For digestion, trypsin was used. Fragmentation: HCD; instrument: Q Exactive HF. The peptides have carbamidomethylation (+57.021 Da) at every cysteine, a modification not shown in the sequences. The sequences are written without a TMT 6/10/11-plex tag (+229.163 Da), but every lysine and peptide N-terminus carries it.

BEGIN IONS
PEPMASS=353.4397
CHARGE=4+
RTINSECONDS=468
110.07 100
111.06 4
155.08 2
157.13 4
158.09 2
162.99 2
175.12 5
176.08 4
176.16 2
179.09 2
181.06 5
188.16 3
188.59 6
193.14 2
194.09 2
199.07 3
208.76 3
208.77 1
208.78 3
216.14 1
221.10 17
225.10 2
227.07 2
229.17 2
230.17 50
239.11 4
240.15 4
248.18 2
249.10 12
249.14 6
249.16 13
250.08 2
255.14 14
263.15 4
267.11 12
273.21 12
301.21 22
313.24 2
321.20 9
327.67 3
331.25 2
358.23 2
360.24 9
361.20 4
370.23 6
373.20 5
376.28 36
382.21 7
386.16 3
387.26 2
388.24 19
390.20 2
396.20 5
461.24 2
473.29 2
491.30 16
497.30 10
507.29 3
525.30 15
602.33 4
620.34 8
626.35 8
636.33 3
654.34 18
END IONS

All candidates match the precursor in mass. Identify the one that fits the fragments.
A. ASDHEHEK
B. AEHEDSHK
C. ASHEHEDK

ASHEHEDK, labeled C. Counting the matched b and y ions gives 3 for A, 2 for B and 10 for C.

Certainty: 0.99
Fragment annotation:
  376.28 y1 +K
  491.30 y2 +D
  620.34 y3 +E
  301.21 b1 +A
  388.24 b2 +S
  525.30 b3 +H
  263.15 b3(2+)
  654.34 b4 +E
  327.67 b4(2+)
  396.20 b5(2+) +H
  473.29 y2-H2O
  602.33 y3-H2O
  370.23 b2-H2O
  507.29 b3-H2O
  636.33 b4-H2O
  273.21 a1
  360.24 a2
  497.30 a3
  626.35 a4
  225.10 int(SH)
  239.11 int(HE-CO)
  249.10 int(HE-H2O)
  267.11 int(HE)
  110.07 imm H
  230.17 tag ion